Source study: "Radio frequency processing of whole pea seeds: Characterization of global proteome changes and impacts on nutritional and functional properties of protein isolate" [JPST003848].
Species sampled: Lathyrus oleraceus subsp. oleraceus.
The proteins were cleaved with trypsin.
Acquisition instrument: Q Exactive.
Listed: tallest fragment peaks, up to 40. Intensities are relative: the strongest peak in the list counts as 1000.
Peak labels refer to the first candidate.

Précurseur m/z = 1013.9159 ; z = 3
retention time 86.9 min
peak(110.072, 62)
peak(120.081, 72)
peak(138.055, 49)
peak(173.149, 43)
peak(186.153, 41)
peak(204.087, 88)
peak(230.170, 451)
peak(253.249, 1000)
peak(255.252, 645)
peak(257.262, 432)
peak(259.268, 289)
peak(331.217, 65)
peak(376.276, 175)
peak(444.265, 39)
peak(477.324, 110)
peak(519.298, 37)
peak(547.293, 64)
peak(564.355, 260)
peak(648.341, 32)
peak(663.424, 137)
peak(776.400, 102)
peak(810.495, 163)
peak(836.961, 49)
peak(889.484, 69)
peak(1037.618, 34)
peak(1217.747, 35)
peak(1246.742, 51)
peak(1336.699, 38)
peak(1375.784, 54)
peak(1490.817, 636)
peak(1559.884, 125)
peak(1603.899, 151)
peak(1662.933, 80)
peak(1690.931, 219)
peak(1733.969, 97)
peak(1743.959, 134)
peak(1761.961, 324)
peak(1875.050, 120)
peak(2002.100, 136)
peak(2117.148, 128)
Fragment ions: 376.276 is y1 +K[+229.1629], 477.324 is y2 +T, 564.355 is y3 +S, 663.424 is y4 +V, 810.495 is y5 +F, 1037.618 is y7 +NL, 331.217 is b1 +[+229.1629]-T, 547.293 is b3 +SE, 648.341 is b4 +T, 776.400 is b5 +Q, 889.484 is b6 +I, 1246.742 is b7 +K[+229.1629], 1375.784 is b8 +E, 1490.817 is b9 +D, 1603.899 is b10 +L, 1690.931 is b11 +S, 1761.961 is b12 +A, 1875.050 is b13 +L, 2117.148 is b15 +QN, 836.961 is b11-H2O++, 1743.959 is b12-H2O, 519.298 is a3, 1662.933 is a11, 1733.969 is a12, 120.081 is F immonium, 230.170 is tag ion
Best match: [+229.1629]-TSETQIK[+229.1629]EDLSALQNLFVSTK[+229.1629]
Reliability: high, 99%
PTMs: a TMT 6/10/11-plex tag on the N-terminus, a TMT 6/10/11-plex tag on K7 and a TMT 6/10/11-plex tag on K21
Elemental formula: C126[13C]12H230N29[15N]3O43
Monoisotopic mass: 3038.7108 Da
Error: +4.9 ppm
From protein: Uncharacterized protein (KIW84_074098, A0A9D4VSV0)
Position in protein: 322-342
Residues the ladder does not order: S2-E3